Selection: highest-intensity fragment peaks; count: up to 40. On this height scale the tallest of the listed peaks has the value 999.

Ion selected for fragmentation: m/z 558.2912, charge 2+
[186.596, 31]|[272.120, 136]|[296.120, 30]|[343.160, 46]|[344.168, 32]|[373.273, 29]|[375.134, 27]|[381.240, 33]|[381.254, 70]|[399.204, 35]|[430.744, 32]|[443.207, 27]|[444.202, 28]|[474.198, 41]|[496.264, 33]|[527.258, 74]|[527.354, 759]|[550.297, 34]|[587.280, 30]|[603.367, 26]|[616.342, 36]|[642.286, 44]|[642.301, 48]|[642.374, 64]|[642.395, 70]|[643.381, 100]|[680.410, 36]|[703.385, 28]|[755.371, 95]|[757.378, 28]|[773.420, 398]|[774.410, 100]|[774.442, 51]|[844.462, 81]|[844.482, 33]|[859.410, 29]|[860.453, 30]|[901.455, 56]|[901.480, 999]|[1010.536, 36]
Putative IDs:
- DVGAMDPGLLK (0.99)
Elemental formula: C48H82N12O16S; Theoretical neutral mass: 1114.5692 Da; Explained intensity: 65%; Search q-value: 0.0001; Species: Candidatus Lokiarchaeum; Neutral mass: 1114.568 Da; Residues the ladder does not order: D1-V2, P7-K11
What each peak is:
b3 272.12
b4 343.16
GAMD internal 375.13
b5 474.20
y5 527.35
y6 642.37
y7 773.42
y8 844.46
y9 901.48

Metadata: The analysed material came from Candidatus Lokiarchaeum ossiferum. Mild formaldehyde crosslinking, detergent lysis, anti-Lokiactin or IgG magnetic-bead IP; on-bead LysC/trypsin digestion, C18 StageTips; nanoLC (Aurora C18, 60 min gradient) on timsTOF HT in DDA-PASEF mode; FragPipe label-free quantification. Peptides were generated by digestion with trypsin. Instrument of acquisition: timsTOF HT.